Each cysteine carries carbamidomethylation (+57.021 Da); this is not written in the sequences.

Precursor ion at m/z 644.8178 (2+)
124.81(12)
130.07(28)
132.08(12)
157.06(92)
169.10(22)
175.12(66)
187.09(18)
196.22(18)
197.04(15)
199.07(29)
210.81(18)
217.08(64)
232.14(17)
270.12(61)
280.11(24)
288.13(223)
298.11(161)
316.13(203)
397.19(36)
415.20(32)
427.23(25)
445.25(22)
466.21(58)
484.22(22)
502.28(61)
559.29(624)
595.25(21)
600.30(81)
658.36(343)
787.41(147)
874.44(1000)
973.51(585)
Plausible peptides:
1. EWVSEVGGGGVGR (prob. 99%)
Formula: C55H85N17O19
Intensity explained: 88%
Cleavages seen: 9 of 12
Species: Trichoplusia ni
Precursor neutral mass: 1287.621 Da
Labelled peaks: y1 (175.12), y2 (232.14), y5 (445.25), y6 (502.28), y7 (559.29), y8 (658.36), y9 (787.41), y10 (874.44), y11 (973.51), b2 (316.13), b3 (415.20), b2-H2O (298.11), b3-H2O (397.19), b4-H2O (484.22), a2 (288.13), internal-SE-H2O (199.07), internal-SE (217.08)

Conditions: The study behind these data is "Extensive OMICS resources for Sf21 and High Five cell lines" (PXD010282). Species in the dataset: Spodoptera frugiperda and Trichoplusia ni. Protein cleavage by trypsin. Peaks come from MaxQuant's processed lists, in which most multiply charged fragments are given as 1+.